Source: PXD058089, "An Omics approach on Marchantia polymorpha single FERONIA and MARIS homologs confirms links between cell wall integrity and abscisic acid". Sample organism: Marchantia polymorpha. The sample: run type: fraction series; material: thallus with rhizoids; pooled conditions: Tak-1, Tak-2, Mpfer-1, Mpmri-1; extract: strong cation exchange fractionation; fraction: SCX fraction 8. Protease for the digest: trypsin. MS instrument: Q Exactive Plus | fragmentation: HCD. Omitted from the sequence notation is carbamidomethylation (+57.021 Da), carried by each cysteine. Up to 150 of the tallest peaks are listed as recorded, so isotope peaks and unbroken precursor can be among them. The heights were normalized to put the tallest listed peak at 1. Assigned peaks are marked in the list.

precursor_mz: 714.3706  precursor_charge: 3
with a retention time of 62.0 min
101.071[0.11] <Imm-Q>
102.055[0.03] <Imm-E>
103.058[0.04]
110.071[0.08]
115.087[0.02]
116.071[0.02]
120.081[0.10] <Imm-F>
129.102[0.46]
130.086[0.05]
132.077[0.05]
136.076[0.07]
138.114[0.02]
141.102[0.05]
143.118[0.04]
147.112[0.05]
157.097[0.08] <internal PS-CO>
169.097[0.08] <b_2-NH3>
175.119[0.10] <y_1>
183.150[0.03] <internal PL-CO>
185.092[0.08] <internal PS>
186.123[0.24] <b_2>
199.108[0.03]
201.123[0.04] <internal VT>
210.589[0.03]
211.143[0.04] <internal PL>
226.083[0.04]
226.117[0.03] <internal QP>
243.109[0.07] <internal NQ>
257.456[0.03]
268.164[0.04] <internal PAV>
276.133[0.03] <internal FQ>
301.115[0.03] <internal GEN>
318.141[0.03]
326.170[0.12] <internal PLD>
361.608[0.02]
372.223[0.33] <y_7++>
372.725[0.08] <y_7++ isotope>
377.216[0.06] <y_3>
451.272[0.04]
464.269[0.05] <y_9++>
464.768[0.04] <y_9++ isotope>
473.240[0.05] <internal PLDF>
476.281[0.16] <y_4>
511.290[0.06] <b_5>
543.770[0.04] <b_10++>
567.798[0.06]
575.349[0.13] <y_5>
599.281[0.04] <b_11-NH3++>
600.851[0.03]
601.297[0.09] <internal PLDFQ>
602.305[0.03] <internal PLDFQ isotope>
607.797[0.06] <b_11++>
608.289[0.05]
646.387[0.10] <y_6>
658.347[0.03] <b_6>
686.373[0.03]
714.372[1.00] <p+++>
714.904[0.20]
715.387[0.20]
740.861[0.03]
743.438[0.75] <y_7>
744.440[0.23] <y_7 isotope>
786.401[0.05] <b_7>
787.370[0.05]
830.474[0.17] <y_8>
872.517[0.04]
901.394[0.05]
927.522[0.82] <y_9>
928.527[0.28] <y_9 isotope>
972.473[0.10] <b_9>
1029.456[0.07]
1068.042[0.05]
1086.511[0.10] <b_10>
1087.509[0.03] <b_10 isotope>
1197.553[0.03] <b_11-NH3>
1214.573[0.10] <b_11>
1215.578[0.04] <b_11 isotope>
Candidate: GKPLDFQGENQPSPAVVTTR
Est. probability: 99%
Other possibilities: none
Modifications: none; Theoretical neutral mass: 2140.0913 Da; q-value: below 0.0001; Observed mass: 2140.090 Da; Order not fixed by the main ion series: G1-K2, P3-D5, G8-E9